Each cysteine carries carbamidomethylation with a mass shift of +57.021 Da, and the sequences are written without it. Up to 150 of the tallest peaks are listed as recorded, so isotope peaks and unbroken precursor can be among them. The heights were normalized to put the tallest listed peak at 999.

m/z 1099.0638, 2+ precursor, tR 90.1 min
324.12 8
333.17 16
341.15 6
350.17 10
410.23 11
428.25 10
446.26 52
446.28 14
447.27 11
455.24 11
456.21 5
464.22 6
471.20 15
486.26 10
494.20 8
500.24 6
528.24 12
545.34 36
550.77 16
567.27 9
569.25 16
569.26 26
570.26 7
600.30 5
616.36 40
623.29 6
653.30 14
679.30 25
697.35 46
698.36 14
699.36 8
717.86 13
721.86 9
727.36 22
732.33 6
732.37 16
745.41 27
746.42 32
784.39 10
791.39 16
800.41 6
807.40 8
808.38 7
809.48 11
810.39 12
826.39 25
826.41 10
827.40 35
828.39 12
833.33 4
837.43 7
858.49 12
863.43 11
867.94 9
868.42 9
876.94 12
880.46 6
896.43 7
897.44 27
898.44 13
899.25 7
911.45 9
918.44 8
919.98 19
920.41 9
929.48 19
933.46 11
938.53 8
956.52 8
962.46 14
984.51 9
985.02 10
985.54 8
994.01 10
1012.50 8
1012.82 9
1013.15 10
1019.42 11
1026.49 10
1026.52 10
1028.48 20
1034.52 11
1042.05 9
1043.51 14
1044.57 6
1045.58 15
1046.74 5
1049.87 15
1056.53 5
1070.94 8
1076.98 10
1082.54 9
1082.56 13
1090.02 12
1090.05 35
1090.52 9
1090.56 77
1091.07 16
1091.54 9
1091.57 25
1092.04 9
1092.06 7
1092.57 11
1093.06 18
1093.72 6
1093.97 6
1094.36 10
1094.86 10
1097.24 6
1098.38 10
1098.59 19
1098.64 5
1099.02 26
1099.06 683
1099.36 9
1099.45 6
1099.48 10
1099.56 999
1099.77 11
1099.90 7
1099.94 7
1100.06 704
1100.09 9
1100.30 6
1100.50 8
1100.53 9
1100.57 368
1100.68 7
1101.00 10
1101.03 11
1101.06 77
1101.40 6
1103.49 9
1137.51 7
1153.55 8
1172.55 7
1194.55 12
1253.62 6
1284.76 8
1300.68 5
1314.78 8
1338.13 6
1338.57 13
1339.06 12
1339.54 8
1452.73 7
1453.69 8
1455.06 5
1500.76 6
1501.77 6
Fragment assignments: 324.12 b3-NH3, 333.17 y3, 341.15 b3, 428.25 y4-H2O, 446.26 y4, 447.27 y4 13C, 486.26 internal ELDK, 545.34 y5, 569.26 b5, 570.26 b5 13C, 616.36 y6, 697.35 b6, 698.36 b6 13C, 699.36 b6 13C2, 717.86 b12-H2O^2+, 745.41 y7, 791.39 b13^2+, 808.38 b7-H2O, 826.39 b7, 858.49 y8, 863.43 y15-H2O^2+, 897.44 b8, 898.44 b8 13C, 919.98 y16-H2O^2+, 984.51 y17-H2O^2+, 1042.05 y18^2+, 1044.57 y9, 1090.05 precursor-H2O^2+, 1090.56 precursor-NH3^2+, 1091.07 precursor-NH3^2+ 13C, 1091.57 precursor-NH3^2+ 13C2, 1099.06 precursor^2+, 1153.55 b10, 1300.68 y11, 1452.73 b12, 1500.76 y13, 1501.77 y13 13C
Best hit: NPELDKEAQQWIEAVIGEK
Confidence: 99%
Modifications: none | Chemical formula: C97H153N25O33 | Theoretical neutral mass: 2196.1063 Da | Mass error: +3.1 ppm | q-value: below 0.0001 | Precursor neutral mass: 2196.113 Da | Residues the ladder does not order: P2-E3, L4-D5, G17-K19

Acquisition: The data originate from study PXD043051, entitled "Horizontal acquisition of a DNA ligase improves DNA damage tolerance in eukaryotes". Origin (species): Adineta vaga. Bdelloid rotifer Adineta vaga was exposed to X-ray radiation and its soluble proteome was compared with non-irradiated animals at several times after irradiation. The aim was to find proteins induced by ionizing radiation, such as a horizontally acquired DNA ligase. Experimental condition: material: whole animal soluble protein extract. Protein digestion was performed with trypsin. Instrument of acquisition: timsTOF Pro.